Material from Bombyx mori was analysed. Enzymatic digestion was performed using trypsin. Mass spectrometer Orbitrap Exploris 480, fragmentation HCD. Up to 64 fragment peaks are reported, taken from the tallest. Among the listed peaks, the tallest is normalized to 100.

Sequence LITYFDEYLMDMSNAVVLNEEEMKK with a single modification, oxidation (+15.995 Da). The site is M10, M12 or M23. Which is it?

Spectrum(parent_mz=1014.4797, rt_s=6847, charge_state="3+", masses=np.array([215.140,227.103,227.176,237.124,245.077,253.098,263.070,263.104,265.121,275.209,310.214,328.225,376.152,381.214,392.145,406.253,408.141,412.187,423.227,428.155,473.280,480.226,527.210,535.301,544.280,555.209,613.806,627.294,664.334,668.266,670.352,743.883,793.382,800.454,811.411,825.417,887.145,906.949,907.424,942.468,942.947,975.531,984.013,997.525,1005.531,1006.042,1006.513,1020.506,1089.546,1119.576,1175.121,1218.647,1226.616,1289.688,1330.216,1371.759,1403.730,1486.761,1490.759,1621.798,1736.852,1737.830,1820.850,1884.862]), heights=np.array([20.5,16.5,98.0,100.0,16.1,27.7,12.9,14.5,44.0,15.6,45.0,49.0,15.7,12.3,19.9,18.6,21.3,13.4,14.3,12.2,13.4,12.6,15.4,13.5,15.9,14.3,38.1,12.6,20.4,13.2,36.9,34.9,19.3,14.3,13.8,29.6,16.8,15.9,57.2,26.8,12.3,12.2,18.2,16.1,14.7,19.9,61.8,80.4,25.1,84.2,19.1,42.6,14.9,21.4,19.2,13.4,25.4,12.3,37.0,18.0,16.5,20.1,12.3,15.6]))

The modification is assigned to M10: LITYFDEYLM(+15.99)DMSNAVVLNEEEMKK. Agreement with y14 2+ at 811.411, y14 at 1621.798 and y15 at 1736.852 is found for M10 but not for M12. The fragment evidence, y7 at 907.424, y8 at 1020.506 and y9 at 1119.576, agrees with M10 but not with M23.

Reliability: very high, 98%
Peak labels:
internal IT: 215.140
b2: 227.176
internal TY-CO: 237.124
internal DE: 245.077
internal M(+15.99)D: 263.070
internal FD: 263.104
internal TY: 265.121
y2: 275.209
b3-H2O: 310.214
b3: 328.225
internal FDE: 392.145
y3: 406.253
internal DEY: 408.141
internal TYF: 412.187
b4-H2O: 473.280
y4: 535.301
internal YFDE: 555.209
y5: 664.334
y6: 793.382
y14 2+: 811.411
y7: 907.424
y8: 1020.506
y9: 1119.576
y10: 1218.647
y11: 1289.688
y12: 1403.730
y13: 1490.759
y14: 1621.798
y15: 1736.852